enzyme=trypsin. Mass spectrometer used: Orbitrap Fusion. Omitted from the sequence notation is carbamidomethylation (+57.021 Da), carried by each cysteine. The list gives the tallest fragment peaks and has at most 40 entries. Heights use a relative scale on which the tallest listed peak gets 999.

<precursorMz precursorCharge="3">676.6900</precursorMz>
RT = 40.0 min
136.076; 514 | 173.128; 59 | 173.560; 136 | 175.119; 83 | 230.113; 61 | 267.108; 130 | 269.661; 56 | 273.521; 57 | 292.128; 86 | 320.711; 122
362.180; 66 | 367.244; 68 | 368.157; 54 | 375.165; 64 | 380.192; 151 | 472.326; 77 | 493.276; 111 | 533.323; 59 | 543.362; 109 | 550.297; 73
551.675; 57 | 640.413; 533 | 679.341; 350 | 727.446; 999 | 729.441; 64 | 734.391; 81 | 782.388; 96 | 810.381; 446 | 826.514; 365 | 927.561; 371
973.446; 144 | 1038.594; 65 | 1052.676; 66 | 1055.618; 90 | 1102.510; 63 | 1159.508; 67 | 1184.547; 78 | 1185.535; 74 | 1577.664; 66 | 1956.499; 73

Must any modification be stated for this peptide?
The answer is no.

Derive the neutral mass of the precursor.
Evaluating 3 × (m/z − 1.00728) gives 2027.048 Da.

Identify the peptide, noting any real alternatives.
1. HELLGEMYQTVSPALIAR (prob. 99%)

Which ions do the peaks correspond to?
{"y1 +R": 175.12, "y4 +LIA": 472.33, "y5 +A": 543.36, "y6 +P": 640.41, "y6 2+": 320.71, "y7 +S": 727.45, "y8 +V": 826.51, "y9 +T": 927.56, "y10 +Q": 1055.62, "b2 +HE": 267.11, "b3 +L": 380.19, "b4 +L": 493.28, "b5 +G": 550.30, "b6 +E": 679.34, "b7 +M": 810.38, "b8 +Y": 973.45, "y10-NH3": 1038.59, "b3-H2O": 362.18, "b10-H2O": 1184.55, "a7": 782.39, "internal QT": 230.11, "internal YQ": 292.13, "imm Y": 136.08}